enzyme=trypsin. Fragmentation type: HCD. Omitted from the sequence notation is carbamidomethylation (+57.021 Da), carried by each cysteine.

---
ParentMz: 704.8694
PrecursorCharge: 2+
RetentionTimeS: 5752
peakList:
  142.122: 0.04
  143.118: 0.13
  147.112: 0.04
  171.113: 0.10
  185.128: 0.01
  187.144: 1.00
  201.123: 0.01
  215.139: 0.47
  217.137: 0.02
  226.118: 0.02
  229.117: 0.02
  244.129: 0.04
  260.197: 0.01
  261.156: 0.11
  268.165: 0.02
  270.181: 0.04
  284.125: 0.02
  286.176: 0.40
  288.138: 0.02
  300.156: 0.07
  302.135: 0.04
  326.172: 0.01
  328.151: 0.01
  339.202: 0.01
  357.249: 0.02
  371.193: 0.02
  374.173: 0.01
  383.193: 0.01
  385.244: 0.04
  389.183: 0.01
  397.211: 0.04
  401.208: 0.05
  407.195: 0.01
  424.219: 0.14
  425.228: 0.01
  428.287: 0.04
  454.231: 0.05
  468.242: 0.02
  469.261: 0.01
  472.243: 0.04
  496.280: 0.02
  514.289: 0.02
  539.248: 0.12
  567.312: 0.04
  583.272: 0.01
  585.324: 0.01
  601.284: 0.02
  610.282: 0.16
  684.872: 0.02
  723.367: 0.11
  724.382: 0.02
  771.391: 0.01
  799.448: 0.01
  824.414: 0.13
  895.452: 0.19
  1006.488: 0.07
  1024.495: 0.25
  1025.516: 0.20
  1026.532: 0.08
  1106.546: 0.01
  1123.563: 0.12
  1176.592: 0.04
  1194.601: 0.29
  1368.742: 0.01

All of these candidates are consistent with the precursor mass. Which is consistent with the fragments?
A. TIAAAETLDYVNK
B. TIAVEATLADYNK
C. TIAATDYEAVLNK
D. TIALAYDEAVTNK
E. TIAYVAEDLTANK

The peptide is TIAVEATLADYNK (B).

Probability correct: 99%
Annotated peaks:
147.112,y1
261.156,y2
424.219,y3
539.248,y4
610.282,y5
723.367,y6
824.414,y7
895.452,y8
1024.495,y9
1123.563,y10
1194.601,y11
215.139,b2
286.176,b3
385.244,b4
514.289,b5
585.324,b6
799.448,b8
244.129,y2-NH3
407.195,y3-NH3
1006.488,y9-H2O
1106.546,y10-NH3
1176.592,y11-H2O
268.165,b3-H2O
496.280,b5-H2O
567.312,b6-H2O
187.144,a2
357.249,a4
143.118,internal-AV-CO
171.113,internal-AV
185.128,internal-IA
201.123,internal-VE-CO
229.117,internal-VE
284.125,internal-EAT-H2O
300.156,internal-AVE
302.135,internal-EAT
371.193,internal-AVEA